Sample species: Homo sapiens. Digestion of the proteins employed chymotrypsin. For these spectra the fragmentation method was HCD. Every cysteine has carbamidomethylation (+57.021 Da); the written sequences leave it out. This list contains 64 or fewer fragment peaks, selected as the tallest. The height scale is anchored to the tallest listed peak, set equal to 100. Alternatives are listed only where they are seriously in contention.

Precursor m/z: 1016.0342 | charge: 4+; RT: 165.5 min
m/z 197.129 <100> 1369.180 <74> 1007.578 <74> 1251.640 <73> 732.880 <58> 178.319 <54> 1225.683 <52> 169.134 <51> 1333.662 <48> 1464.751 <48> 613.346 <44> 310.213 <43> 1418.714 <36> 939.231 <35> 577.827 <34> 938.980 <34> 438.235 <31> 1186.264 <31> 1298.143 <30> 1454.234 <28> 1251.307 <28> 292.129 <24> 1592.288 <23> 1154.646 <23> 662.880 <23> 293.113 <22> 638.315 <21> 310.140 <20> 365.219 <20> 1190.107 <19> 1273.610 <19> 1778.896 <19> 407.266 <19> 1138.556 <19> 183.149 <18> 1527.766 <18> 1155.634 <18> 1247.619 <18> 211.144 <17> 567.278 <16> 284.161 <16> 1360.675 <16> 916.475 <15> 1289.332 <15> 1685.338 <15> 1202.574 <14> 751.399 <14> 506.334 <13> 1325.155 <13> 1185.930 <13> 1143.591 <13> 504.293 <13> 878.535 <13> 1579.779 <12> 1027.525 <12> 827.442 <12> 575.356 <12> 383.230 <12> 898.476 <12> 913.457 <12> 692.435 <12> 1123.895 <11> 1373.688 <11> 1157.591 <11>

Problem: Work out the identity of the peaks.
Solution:
mz,ion
310.140,y2 +QY
438.235,y3 +K
567.278,y4 +E
638.315,y5 +A
751.399,y6 +L
1138.556,y9 +CNL
1464.751,y12 +PTK
732.880,y12^2+
1579.779,y13 +D
1190.107,y20^2+
1247.619,y21^2+ +D
1298.143,y22^2+ +T
1333.662,y23^2+ +A
1369.180,y24^2+ +A
1418.714,y25^2+ +V
1454.234,y26^2+ +A
1527.766,y27^2+ +F
1592.288,y28^2+ +E
1685.338,y30^2+ +SV
1123.895,y30^3+
1185.930,y32^3+ +SV
197.129,b2 +VP
310.213,b3 +L
407.266,b4 +P
506.334,b5 +V
692.435,b7 +SV
878.535,b9 +SV
1007.578,b10 +E
1154.646,b11 +F
1225.683,b12 +A
292.129,y2-H2O
293.113,y2-NH3
1325.155,y23-NH3^2+
1360.675,y24-NH3^2+
575.356,b6-H2O
169.134,a2
183.149,internal PL-CO
211.144,internal PL
284.161,internal PVS
383.230,internal PVSV
1186.264,y32^3+ isotope

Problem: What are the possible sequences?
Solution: VPLPVSVSVEFAVAATDCIAKEVVDPTKCNLLAEKQY - probable

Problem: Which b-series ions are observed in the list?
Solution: b2, b3, b4, b5, b7, b9, b10, b11 and b12.

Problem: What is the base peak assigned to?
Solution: The signal at m/z 197.129 is annotated b2: the first 2 residues (VP), charge 1+.

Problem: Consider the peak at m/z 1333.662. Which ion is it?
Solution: The peak at m/z 1333.662 is y23^2+: the last 23 residues (ATDCIAKEVVDPTKCNLLAEKQY), charge 2+.

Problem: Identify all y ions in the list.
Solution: y2, y3, y4, y5, y6, y9, y12, y13, y20, y21, y22, y23, y24, y25, y26, y27, y28, y30 and y32.